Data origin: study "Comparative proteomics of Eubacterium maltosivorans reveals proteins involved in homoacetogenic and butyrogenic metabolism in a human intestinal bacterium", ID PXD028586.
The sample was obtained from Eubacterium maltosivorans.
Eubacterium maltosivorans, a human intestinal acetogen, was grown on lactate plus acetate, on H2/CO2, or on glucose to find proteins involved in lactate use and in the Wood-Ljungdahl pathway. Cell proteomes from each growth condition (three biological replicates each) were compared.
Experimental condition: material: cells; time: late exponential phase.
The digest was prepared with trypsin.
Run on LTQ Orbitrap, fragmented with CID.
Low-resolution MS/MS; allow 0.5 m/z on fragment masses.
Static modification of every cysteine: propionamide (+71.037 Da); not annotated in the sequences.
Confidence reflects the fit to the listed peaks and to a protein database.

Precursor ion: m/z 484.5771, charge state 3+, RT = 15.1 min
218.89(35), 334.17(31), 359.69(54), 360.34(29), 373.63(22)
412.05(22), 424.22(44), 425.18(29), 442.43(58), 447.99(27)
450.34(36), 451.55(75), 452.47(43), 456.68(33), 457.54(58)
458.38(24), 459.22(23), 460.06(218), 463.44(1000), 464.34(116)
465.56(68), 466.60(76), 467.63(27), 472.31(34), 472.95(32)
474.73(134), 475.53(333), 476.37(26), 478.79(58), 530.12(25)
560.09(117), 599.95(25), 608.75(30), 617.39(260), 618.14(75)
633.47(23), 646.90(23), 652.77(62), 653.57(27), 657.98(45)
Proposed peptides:
#1 M(+15.99)ADSIAESTGAVKR [0.99]
PTMs: oxidation on M1
Chemical formula: C58H102N18O23S
Theoretical neutral mass: 1450.7086 Da
From protein: Zinc ABC transporter substrate-binding protein (CPZ25_015310, A0A4P9CAK8)
Organism: Eubacterium maltosivorans
Measured neutral mass: 1450.709 Da
Peak labels:
mz,ion
218.89,b2
460.06,y9²⁺
530.12,y5
560.09,y11²⁺
617.39,y12²⁺